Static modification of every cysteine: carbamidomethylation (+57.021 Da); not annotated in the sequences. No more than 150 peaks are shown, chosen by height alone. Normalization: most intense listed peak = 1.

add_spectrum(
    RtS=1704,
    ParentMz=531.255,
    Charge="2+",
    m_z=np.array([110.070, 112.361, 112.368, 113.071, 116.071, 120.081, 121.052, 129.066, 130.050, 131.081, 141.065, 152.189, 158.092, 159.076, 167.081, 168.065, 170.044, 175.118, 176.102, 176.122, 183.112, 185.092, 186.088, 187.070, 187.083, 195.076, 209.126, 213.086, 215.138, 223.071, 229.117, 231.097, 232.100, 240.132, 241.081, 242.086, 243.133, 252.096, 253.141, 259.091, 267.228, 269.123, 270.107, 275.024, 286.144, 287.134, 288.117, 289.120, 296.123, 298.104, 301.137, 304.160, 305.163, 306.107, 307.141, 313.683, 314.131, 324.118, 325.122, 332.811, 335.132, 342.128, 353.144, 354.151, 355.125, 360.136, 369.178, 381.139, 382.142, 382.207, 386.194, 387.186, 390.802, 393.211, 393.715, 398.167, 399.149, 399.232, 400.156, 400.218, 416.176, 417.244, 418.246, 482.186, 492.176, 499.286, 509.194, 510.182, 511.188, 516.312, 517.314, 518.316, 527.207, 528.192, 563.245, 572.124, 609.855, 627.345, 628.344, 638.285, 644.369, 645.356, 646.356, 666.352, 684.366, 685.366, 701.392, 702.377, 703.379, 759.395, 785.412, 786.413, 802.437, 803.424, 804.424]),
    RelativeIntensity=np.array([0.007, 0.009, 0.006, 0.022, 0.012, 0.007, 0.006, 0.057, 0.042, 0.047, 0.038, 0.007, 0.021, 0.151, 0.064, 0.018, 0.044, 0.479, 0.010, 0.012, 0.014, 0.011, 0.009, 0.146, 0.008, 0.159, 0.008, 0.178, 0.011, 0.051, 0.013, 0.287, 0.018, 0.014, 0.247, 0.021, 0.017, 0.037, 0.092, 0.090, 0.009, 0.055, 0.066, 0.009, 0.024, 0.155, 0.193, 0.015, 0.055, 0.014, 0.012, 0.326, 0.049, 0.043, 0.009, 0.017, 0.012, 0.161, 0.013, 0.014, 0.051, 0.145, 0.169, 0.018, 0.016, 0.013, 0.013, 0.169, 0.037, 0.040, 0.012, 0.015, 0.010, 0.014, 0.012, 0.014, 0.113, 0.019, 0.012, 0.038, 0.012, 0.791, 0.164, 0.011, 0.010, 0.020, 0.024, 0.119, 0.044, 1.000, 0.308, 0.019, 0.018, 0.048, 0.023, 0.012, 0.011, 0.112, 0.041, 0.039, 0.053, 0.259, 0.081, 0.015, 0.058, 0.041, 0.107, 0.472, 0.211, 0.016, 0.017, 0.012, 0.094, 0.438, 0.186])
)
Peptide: EETGQ(deam)VLER
P(correct): 0.99
Could also be: none
Modifications: deamidation on Q5
Formula: C43H72N12O19
Monoisotopic mass: 1060.5037 Da
Share of listed intensity explained: 74%
Bond coverage: 7 of 8
Measured neutral mass: 1060.495 Da
Peaks accounted for: 131.081 internal TG-28 | 141.065 internal TG-18 | 158.092 y1-17 | 159.076 internal TG | 175.118 y1 | 176.122 y1 iso1 | 187.070 internal GQ(deam) | 215.138 internal LE-28 | 229.117 internal Q(deam)V | 231.097 a2 | 232.100 a2 iso1 | 241.081 b2-18 | 242.086 b2-18 iso1 | 243.133 internal LE | 259.091 b2 | 270.107 internal ETG-18 | 287.134 y2-17 | 288.117 internal ETG | 289.120 internal ETG iso1 | 304.160 y2 | 305.163 y2 iso1 | 342.128 b3-18 | 360.136 b3 | 387.186 internal TGQ(deam)V | 393.211 y7-18^2 | 393.715 y7-18^2 iso1 | 399.149 b4-18 | 399.232 y3-18 | 400.218 y3-17 | 417.244 y3 | 418.246 y3 iso1 | 499.286 y4-17 | 516.312 y4 | 517.314 y4 iso1 | 518.316 y4 iso2 | 528.192 b5-18 | 627.345 y5-18 | 628.344 y5-18 iso1 | 645.356 y5 | 646.356 y5 iso1 | 684.366 y6-18 | 685.366 y6-18 iso1 | 702.377 y6 | 703.379 y6 iso1 | 785.412 y7-18 | 786.413 y7-18 iso1 | 803.424 y7 | 804.424 y7 iso1

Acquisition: The sample under study is from Homo sapiens. Digestion: trypsin. Ions fragmented via HCD.